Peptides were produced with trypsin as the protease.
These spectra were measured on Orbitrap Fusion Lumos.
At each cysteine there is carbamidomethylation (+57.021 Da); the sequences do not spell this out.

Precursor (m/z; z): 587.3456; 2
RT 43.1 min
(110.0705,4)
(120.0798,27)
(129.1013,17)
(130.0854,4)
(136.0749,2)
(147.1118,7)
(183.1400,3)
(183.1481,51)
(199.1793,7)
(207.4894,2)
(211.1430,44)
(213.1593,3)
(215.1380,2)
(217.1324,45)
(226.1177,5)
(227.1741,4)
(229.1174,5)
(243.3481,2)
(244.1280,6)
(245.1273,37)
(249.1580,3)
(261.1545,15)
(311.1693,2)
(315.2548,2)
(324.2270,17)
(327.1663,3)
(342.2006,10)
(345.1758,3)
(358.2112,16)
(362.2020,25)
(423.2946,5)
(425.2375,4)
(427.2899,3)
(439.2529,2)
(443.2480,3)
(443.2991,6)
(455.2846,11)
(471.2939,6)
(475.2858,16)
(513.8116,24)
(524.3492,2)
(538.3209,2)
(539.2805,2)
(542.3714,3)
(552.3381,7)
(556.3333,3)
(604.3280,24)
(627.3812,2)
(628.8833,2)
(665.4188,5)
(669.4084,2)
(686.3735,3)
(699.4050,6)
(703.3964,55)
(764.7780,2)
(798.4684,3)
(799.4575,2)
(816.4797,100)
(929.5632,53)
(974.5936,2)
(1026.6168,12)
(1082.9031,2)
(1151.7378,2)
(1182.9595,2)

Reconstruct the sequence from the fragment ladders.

Precursor (2+) at m/z 587.3456: neutral mass 1172.677 Da.

Beginning at water plus a proton (19.018), read the y ions from the C-terminus:
y1 147.1118: +128.0940 = K
y2 261.1545: +114.0427 = N
y3 362.2020: +101.0475 = T
y4 475.2858: +113.0838 = L/I
y5 604.3280: +129.0422 = E
y6 703.3964: +99.0684 = V
y7 816.4797: +113.0833 = L/I
y8 929.5632: +113.0835 = L/I
y9 1026.6168: +97.0536 = P
Mass difference, last y ion to MH+: 147.07 = F

Here is the b series, read from the N-terminus and starting from a proton (1.007):
b2 245.1273: +244.1200 = a gap that could be F + P, or L/I + M
b3 358.2112: +113.0839 = L/I
b4 471.2939: +113.0827 = L/I
b6 699.4050: +228.1111 = a gap that could be D + L/I, or E + V, or M + P

Peptide match FPIIVEITNK; calc. mass 1172.681 Da. Caveat: nothing in these steps tells L from I.

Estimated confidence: 99%
Labelled peaks:
mz,ion
147.1118,y1
261.1545,y2
362.2020,y3
475.2858,y4
604.3280,y5
703.3964,y6
816.4797,y7
929.5632,y8
1026.6168,y9
513.8116,y9^2
245.1273,b2
358.2112,b3
471.2939,b4
699.4050,b6
129.1013,y1-18
130.0854,y1-17
244.1280,y2-17
345.1758,y3-17
686.3735,y6-17
798.4684,y7-18
799.4575,y7-17
217.1324,a2
443.2991,a4
183.1481,PI-28 internal
199.1793,II-28 internal
211.1430,PI internal
213.1593,IV internal
215.1380,IT internal
227.1741,II internal
229.1174,VE internal
324.2270,PII internal
342.2006,IVE internal
423.2946,PIIV internal
443.2480,VEIT internal
455.2846,IIVE internal
552.3381,PIIVE internal
665.4188,PIIVEI internal
120.0798,imm(F)